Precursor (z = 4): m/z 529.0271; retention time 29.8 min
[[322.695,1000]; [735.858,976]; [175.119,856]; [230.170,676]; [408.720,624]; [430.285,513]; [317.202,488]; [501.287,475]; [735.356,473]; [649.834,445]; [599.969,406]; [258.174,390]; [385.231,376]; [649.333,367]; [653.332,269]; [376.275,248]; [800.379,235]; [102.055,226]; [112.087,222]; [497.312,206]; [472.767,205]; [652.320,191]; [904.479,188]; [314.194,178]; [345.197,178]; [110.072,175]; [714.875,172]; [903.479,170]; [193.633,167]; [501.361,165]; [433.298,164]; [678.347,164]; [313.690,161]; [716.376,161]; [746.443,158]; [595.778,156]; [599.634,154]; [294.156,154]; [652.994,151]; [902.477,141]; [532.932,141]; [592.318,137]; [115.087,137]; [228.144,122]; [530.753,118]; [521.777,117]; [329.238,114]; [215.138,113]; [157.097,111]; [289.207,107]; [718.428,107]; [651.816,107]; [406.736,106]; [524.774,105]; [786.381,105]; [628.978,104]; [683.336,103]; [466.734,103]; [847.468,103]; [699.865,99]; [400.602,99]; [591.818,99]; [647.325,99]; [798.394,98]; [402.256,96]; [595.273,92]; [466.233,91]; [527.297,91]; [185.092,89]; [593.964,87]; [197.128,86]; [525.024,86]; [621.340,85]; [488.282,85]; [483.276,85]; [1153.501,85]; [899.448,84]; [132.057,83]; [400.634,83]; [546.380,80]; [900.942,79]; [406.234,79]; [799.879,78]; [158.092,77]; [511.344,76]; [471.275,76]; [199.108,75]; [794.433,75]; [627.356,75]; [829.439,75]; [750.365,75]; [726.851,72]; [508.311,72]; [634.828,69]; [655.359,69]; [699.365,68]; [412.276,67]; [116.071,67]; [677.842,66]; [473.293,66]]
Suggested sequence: [TMT6plex]-SPSPGRLEEDGDELARR
Confidence in the match: 99%
Modifications: a TMT 6/10/11-plex tag on the N-terminus
Elemental formula: C84[13C]4H146N27[15N]O32
Theoretical neutral mass: 2112.0762 Da
Precursor mass error: +1.4 ppm
Matched intensity: 50%
Backbone bonds with an ion: 13 of 16
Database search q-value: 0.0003
Protein match: Oxygen-dependent coproporphyrinogen-III oxidase, mitochondrial (Cpox, Q3B7D0)
Position in protein: 99-115
Measured neutral mass: 2112.079 Da
Fragment matches: 175.119 = y1, 402.256 = y3, 258.174 = y4^2, 322.695 = y5^2, 408.720 = y7^2, 466.233 = y8^2, 530.753 = y9^2, 595.273 = y10^2, 651.816 = y11^2, 599.634 = y16^3, 317.202 = b1, 501.287 = b3, 655.359 = b5, 406.234 = b6^2, 527.297 = b8^2, 591.818 = b9^2, 649.333 = b10^2, 677.842 = b11^2, 735.356 = b12^2, 799.879 = b13^2, 158.092 = y1-17, 314.194 = y2-17, 385.231 = y3-17, 627.356 = y5-17, 313.690 = y5-18^2, 798.394 = y14-17^2, 483.276 = b3-18, 794.433 = b6-17, 289.207 = a1, 473.293 = a3, 524.774 = prec-17^4, 102.055 = imm(E), 112.087 = imm(R-17), 230.170 = intact tag, 466.734 = y8^2+i, 525.024 = prec-17^4+i, 592.318 = b9^2+i, 649.834 = b10^2+i

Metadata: The origin of the sample is Rattus norvegicus. Cleaved with trypsin. Peptides were fragmented with HCD and the spectra were recorded on Q Exactive.